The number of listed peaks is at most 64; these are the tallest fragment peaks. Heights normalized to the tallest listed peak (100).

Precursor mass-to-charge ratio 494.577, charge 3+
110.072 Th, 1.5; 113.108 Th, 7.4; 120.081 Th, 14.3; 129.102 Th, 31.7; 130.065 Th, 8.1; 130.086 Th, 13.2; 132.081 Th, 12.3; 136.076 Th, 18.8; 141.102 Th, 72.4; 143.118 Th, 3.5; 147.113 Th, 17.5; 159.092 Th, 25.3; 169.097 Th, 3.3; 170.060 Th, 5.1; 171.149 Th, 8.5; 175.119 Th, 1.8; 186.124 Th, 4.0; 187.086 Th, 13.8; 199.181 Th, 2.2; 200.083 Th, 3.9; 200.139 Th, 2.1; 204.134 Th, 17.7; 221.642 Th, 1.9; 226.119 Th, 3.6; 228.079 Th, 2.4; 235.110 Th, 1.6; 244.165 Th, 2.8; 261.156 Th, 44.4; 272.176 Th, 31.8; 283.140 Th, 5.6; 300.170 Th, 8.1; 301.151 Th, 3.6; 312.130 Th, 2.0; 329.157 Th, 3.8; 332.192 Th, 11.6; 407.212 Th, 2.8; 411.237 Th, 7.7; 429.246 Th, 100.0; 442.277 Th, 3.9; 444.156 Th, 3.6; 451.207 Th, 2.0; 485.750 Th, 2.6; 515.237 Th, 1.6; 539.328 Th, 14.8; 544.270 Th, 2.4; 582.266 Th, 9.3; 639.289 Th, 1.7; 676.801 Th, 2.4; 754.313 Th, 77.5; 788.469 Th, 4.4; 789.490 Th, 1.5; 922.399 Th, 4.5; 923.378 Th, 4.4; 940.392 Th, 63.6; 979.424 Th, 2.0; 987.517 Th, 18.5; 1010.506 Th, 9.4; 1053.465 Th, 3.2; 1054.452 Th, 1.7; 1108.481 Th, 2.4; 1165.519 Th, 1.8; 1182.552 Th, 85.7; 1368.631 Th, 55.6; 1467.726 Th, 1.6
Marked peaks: 120.081 = F immonium, 129.102 = y1-H2O+, 130.086 = y1-NH3+, 136.076 = Y immonium, 141.102 = internal PA-CO, 147.113 = y1+, 159.092 = W immonium, 169.097 = internal PA, 186.124 = y2-H2O+, 204.134 = y2+, 226.119 = internal PAG, 261.156 = y3+, 272.176 = a2+, 283.140 = internal PAGG, 300.170 = b2+, 329.157 = internal GDR, 332.192 = y4+, 429.246 = y5+, 515.237 = internal WGDR, 544.270 = y6+, 582.266 = internal DRYF, 1010.506 = y9+, 1165.519 = y11-NH3+, 1182.552 = y11+, 1368.631 = y12+
Candidate sequences:
  LWGDRYFDPAGGK, probability 0.99
Formula: C69H96N18O19
Calculated mass: 1480.7099 Da
Share of listed intensity explained: 66%
Bond coverage: 9 of 12
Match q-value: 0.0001
Protein match: Elongation factor 2b (eef2b, Q6P3J5)
Observed mass: 1480.709 Da
Residues whose order the peaks leave open: G3-D4, R5-F7

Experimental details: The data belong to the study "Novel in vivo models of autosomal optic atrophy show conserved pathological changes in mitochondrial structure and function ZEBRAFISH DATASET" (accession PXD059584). Material from Danio rerio was analysed. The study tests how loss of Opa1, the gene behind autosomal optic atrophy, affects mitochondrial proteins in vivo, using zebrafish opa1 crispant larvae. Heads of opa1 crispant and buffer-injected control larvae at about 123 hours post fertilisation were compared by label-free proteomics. Sample details: material: larval heads. The proteins were cleaved with trypsin. Instrument: Q Exactive. Fragment peaks have been charge-reduced to 1+ wherever their charge could be determined.